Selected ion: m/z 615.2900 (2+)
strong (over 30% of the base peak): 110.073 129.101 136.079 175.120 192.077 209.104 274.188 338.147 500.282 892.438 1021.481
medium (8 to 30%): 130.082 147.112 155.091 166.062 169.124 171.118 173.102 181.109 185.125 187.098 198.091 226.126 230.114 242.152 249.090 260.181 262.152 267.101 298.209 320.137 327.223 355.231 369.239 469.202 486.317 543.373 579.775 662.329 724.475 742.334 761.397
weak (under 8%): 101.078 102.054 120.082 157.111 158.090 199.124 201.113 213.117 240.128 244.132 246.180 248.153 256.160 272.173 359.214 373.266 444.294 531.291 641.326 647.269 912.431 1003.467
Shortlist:
* AHEMVMQEVR, 99%
Molecular formula: C50H84N16O16S2; Theoretical neutral mass: 1228.5693 Da; Matched intensity: 45%; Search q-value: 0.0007
What each peak is:
- immonium E, 102.054
- immonium H, 110.073
- y1-NH3, 158.090
- y1, 175.120
- a2, 181.109
- b2, 209.104
- y2, 274.188
- b3-H2O, 320.137
- b3, 338.147
- y4, 531.291
- y9++, 579.775
- y5, 662.329
- y6, 761.397
- y7, 892.438
- y8-H2O, 1003.467
- y8, 1021.481

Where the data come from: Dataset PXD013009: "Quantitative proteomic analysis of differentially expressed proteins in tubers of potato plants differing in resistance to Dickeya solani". Origin (species): Solanum tuberosum. Recorded for this sample: material: tuber tissue. Protease: trypsin. Instrument used: Q Exactive.